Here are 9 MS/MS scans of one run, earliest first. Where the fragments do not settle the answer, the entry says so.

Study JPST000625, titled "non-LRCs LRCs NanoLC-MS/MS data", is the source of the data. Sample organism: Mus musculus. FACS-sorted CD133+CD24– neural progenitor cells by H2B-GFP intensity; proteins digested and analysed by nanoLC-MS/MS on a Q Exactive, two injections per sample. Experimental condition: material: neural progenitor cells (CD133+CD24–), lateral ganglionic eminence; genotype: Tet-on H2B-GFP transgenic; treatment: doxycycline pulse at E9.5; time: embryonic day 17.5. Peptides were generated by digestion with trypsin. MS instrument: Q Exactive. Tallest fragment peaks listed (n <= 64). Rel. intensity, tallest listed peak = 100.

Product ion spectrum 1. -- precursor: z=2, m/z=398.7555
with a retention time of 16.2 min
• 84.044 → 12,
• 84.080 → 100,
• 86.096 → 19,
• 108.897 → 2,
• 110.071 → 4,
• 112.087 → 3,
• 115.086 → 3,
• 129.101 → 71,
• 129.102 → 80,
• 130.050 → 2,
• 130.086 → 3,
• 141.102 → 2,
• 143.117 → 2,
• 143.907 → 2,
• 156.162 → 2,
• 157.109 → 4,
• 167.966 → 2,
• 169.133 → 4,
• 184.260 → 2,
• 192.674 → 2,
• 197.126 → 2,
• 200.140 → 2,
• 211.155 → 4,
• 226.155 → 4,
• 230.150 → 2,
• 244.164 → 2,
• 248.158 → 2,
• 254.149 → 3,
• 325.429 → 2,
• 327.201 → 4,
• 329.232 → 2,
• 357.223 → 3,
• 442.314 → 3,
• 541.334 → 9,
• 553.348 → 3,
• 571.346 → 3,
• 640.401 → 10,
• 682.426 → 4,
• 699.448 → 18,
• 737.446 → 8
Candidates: none found

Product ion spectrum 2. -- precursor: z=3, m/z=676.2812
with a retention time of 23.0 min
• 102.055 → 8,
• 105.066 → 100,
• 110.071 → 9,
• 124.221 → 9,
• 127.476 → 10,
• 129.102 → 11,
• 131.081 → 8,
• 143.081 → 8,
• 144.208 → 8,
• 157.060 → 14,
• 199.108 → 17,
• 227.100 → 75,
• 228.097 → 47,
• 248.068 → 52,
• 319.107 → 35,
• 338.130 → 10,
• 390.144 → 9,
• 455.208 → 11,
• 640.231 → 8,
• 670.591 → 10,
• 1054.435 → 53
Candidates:
#1 SC[Carbamidomethyl]AAEPEVEPEAHEGDGDK, 0.60
Peak identities: {"1054.435": "y10", "248.068": "b2", "319.107": "b3", "390.144": "b4", "129.102": "y1-H2O", "102.055": "E immonium", "110.071": "H immonium"}

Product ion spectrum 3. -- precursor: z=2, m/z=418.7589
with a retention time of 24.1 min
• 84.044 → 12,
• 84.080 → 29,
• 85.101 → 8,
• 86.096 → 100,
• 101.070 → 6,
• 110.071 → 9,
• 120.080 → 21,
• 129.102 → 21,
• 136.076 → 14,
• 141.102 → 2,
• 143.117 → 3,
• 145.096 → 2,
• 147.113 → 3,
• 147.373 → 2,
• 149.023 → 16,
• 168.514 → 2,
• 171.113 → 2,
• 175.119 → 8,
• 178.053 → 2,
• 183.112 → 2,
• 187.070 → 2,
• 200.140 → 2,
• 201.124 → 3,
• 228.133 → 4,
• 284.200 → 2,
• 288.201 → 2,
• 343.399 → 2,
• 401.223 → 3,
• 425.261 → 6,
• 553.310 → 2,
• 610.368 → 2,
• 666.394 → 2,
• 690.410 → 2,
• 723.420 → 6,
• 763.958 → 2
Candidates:
#1 LGLQHLR, 0.99
Molecular formula: C37H65N13O9
Calculated mass: 835.5028 Da
Backbone bonds with an ion: 6 of 6
Residues the ladder does not order: none
Peak identities: {"175.119": "y1", "288.201": "y2", "425.261": "y3", "553.310": "y4", "666.394": "y5", "723.420": "y6", "171.113": "b2", "284.200": "b3", "143.117": "a2", "84.044": "Q-NH3 immonium", "86.096": "L/I immonium", "101.070": "Q immonium", "110.071": "H immonium"}

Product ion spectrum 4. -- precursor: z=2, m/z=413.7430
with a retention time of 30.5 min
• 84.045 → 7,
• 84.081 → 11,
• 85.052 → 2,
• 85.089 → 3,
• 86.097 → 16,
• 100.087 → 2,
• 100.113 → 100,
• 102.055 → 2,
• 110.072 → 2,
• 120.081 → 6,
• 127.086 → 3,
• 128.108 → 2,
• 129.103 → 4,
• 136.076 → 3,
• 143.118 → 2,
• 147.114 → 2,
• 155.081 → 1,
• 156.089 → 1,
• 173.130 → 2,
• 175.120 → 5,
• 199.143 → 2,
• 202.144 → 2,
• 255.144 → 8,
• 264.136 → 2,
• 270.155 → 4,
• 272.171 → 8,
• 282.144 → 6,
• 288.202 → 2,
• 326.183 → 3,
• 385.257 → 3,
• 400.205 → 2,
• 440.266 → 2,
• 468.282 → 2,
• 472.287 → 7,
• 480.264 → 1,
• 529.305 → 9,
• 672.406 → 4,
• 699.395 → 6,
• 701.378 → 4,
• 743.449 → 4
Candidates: none found

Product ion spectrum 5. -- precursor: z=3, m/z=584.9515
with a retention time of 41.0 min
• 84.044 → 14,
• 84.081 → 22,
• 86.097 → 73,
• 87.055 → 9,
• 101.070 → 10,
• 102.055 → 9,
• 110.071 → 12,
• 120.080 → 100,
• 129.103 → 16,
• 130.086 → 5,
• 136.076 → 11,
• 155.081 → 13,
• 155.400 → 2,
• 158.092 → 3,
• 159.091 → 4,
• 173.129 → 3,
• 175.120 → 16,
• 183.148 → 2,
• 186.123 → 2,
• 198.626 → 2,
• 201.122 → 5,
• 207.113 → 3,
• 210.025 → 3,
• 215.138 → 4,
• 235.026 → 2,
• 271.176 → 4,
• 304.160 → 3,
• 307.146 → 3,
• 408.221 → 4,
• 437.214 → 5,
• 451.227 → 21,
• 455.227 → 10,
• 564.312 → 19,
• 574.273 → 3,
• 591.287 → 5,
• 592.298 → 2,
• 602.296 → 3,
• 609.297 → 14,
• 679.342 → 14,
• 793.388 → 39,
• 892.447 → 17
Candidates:
#1 KLWDDEGVKAC[Carbamidomethyl]FER, 0.90
Molecular formula: C77H117N21O24S
Calculated mass: 1751.8301 Da
Backbone bonds with an ion: 4 of 13
Residues the ladder does not order: K1-G7, V8-C11
Peak identities: {"175.120": "y1", "304.160": "y2", "451.227": "y3", "455.227": "y7++", "158.092": "y1-NH3", "892.447": "y7-NH3", "84.044": "E-H2O immonium", "84.081": "K-NH3 immonium", "86.097": "L/I immonium", "102.055": "E immonium", "120.080": "F immonium", "159.091": "W immonium"}

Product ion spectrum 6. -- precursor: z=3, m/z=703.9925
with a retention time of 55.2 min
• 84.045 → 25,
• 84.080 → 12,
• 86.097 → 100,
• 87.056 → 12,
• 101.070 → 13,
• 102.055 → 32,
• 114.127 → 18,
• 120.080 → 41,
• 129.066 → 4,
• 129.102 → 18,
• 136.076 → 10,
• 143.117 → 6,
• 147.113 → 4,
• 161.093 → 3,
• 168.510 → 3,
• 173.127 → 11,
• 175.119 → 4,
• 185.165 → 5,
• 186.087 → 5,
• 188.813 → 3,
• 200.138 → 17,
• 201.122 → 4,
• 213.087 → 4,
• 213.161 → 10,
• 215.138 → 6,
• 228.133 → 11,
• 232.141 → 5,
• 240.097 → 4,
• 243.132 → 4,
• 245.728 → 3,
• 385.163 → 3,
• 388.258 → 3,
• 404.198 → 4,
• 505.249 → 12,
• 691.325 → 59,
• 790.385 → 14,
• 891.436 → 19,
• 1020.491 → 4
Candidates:
#1 SSETENIESLETVGEC[Carbamidomethyl]LGR, 0.90
Molecular formula: C84H140N24O37S
Calculated mass: 2108.9532 Da
Backbone bonds with an ion: 7 of 18
Residues the ladder does not order: S1-L10, G14-E15, C16-L17
Peak identities: {"175.119": "y1", "232.141": "y2", "505.249": "y4", "691.325": "y6", "790.385": "y7", "891.436": "y8", "1020.491": "y9", "173.127": "internal SL-CO", "200.138": "internal NI-CO", "201.122": "internal SL", "215.138": "internal IE-CO", "228.133": "internal NI", "243.132": "internal IE", "84.045": "E-H2O immonium", "86.097": "L/I immonium", "87.056": "N immonium", "102.055": "E immonium"}

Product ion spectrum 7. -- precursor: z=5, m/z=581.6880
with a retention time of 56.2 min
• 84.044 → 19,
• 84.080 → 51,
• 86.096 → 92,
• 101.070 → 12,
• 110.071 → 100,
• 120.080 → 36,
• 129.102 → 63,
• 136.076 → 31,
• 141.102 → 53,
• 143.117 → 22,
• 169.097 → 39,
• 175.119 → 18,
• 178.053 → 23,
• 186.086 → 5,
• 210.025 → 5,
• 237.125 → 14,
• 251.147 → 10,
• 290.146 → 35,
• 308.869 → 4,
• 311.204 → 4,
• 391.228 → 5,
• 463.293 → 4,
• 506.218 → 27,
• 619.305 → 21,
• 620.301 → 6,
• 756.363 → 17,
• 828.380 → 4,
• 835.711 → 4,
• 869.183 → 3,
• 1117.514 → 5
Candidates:
#1 APAVGQFWHVTDLHLDPTYHITDDR, 0.90
Molecular formula: C132H190N36O39
Calculated mass: 2903.3991 Da
Backbone bonds with an ion: 6 of 24
Residues the ladder does not order: A1-P2, A3-Y19, T22-D23
Peak identities: {"175.119": "y1", "290.146": "y2", "506.218": "y4", "619.305": "y5", "756.363": "y6", "169.097": "b2", "141.102": "a2", "186.086": "internal GQ", "84.044": "Q-NH3 immonium", "86.096": "L/I immonium", "101.070": "Q immonium", "110.071": "H immonium", "120.080": "F immonium", "136.076": "Y immonium"}

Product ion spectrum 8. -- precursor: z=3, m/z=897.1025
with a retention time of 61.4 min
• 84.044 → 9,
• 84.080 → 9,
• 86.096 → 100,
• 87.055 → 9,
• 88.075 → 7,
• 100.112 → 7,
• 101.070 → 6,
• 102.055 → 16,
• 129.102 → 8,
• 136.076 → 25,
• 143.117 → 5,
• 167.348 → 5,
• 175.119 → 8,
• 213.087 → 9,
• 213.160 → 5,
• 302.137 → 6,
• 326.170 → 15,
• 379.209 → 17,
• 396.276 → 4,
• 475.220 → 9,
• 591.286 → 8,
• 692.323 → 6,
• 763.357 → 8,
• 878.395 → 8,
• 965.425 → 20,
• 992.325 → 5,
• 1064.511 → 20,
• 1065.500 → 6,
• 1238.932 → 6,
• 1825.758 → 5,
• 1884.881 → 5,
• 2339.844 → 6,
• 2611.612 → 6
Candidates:
#1 AETITEAEPEVDNLLVSDATPDGFR, 0.90
Molecular formula: C115H181N29O45
Calculated mass: 2688.2766 Da
Backbone bonds with an ion: 8 of 24
Residues the ladder does not order: A1-T3, I4-L15, D18-A19, P21-D22, G23-F24
Peak identities: {"175.119": "y1", "379.209": "y3", "591.286": "y5", "692.323": "y6", "878.395": "y8", "965.425": "y9", "1064.511": "y10", "302.137": "b3", "213.087": "internal PD", "213.160": "internal LV", "326.170": "internal PEV", "84.044": "E-H2O immonium", "86.096": "L/I immonium", "87.055": "N immonium", "102.055": "E immonium"}

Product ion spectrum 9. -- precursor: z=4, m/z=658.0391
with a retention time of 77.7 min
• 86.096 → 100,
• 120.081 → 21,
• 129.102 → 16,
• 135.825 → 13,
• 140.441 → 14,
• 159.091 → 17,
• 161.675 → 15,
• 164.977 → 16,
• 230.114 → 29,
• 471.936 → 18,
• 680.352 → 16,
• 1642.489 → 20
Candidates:
#1 TQSPM[Oxidation]QASSIFSDYYDLGYHM[Oxidation]R, 0.50
Peak identities: {"230.114": "b2", "86.096": "L/I immonium", "120.081": "F immonium"}